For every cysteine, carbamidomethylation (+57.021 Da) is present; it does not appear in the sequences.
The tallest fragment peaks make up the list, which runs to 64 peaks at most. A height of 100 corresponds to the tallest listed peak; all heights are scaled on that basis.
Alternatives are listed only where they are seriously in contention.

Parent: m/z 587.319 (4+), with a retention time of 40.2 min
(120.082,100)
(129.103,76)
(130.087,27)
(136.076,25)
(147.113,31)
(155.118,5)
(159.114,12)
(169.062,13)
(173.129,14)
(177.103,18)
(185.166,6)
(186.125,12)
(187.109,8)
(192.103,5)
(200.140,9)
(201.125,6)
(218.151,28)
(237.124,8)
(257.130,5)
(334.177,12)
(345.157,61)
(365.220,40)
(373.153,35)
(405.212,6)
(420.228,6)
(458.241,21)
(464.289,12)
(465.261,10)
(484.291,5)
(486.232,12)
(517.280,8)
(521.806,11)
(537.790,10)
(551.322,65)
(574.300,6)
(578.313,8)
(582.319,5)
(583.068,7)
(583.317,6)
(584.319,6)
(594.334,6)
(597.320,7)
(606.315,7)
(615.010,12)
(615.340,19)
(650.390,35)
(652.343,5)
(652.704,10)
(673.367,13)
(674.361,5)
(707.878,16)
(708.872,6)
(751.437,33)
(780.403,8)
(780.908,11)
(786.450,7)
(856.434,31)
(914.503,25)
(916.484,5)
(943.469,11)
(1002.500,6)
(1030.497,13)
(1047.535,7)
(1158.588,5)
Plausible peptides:
1) EGGFIVRDSSKAGKYTVSVFAK | 0.99
Elemental formula: C106H168N28O32; Cleavages seen: 11 of 21; Protein match: Tyrosine-protein kinase BTK (BTK, Q06187); Measured neutral mass: 2345.247 Da
Matched peaks:
imm. F 120.082
y1-H2O 129.103
y1-NH3 130.087
imm. Y 136.076
y1 147.113
internal VS-CO 159.114
b2-H2O 169.062
internal GK 186.125
internal VS 187.109
y2-H2O 200.140
y2-NH3 201.125
y2 218.151
internal SVF 334.177
y3 365.220
b4-H2O 373.153
internal AGKY 420.228
internal VRDS 458.241
y4 464.289
internal IVRD 484.291
b5-H2O 486.232
y9^2 521.806
y5 551.322
precursor-NH3^4 583.068
precursor-NH3^4 iso1 583.317
y17^3 615.010
y17^3 iso1 615.340
y6 650.390
y18^3 652.704
b14-H2O^2 707.878
y7 751.437
b8-H2O 856.434
y8 914.503
b9-H2O 943.469
b10-H2O 1030.497
b11-H2O 1158.588

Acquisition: The sample was taken from Homo sapiens. The protease here was trypsin. Fragmentation: HCD.